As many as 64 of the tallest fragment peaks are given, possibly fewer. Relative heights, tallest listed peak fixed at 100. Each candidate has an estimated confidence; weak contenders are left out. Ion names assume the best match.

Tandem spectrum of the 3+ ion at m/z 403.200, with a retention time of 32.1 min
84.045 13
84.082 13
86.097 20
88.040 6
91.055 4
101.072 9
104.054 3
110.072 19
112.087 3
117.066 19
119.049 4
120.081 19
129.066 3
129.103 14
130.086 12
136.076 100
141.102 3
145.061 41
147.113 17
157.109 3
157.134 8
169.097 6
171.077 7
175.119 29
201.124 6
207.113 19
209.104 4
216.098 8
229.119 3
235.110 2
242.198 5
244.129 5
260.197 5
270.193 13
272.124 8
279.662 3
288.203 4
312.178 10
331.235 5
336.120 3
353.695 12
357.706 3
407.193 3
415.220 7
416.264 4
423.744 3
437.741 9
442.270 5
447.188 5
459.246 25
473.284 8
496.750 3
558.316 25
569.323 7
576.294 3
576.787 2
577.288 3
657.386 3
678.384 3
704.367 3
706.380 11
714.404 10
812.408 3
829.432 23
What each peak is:
- 175.119: y1 +R
- 312.178: y2 +H
- 459.246: y3 +F
- 558.316: y4 +V
- 279.662: y4++
- 657.386: y5 +V
- 714.404: y6 +G
- 357.706: y6++
- 829.432: y7 +D
- 415.220: y7++
- 496.750: y8++ +Y
- 145.061: b2 +SG
- 216.098: b3 +A
- 157.109: y1-H2O
- 812.408: y7-NH3
- 117.066: a2
- 101.072: internal GA-CO
- 129.066: internal GA
- 207.113: internal AY-CO
- 235.110: internal AY
- 272.124: internal DGV
- 336.120: internal YDG
- 88.040: immonium D
- 110.072: immonium H
- 112.087: immonium R-NH3
- 120.081: immonium F
- 136.076: immonium Y
Possible identities:
  SGAYDGVVFHR	99%
Elemental formula: C54H78N16O16 | Theoretical neutral mass: 1206.5782 Da | Intensity explained: 61% | Backbone bonds with an ion: 9 of 10 | Species: Paracoccus denitrificans

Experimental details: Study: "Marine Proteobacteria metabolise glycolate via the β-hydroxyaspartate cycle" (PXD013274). Organism: Paracoccus denitrificans PD1222. The sample: strain: PD1222; material: cells; time: mid-exponential phase; extract: SDS lysate, tryptic peptides (SP3). The protease used was trypsin. The data come from Q Exactive.